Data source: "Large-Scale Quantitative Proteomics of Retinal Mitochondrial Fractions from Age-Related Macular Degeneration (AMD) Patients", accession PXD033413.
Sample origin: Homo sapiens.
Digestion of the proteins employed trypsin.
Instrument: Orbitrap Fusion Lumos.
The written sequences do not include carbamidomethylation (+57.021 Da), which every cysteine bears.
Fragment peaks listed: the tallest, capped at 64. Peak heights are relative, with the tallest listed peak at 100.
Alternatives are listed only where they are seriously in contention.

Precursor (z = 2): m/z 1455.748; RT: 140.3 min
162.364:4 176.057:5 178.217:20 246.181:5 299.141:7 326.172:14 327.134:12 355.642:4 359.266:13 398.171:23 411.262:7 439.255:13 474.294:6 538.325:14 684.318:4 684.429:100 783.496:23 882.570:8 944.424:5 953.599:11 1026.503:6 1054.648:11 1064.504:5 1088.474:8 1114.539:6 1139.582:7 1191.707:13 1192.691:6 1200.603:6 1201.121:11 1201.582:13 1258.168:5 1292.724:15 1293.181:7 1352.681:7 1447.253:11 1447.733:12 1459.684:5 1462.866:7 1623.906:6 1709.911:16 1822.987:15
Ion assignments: y2 = 246.181 | y3 = 359.266 | y4 = 474.294 | y6 = 684.429 | y7 = 783.496 | y8 = 882.570 | y9 = 953.599 | y10 = 1054.648 | y11 = 1191.707 | y14 = 1462.866 | y16 = 1709.911 | y17 = 1822.987 | y23^2 = 1200.603 | b2 = 327.134 | b3 = 398.171 | b10 = 1088.474 | b11 = 1201.582 | b20^2 = 1064.504 | a2 = 299.141 | prec-NH3^2 = 1447.253 | internal PLD = 326.172 | internal PLDL = 439.255 | internal PLDLV = 538.325
Match: YYALCGFGGVLSCGLTHTAVVPLDLVK (prob. 0.99)
Formula: C133H208N32O37S2 | Calculated monoisotopic mass: 2909.4820 Da | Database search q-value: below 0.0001 | Protein match: Isoform B of Solute carrier family 25 member 3 (SLC25A3, Q00325-2) | Location: 63-89 | Species: Homo sapiens | Measured neutral mass: 2909.481 Da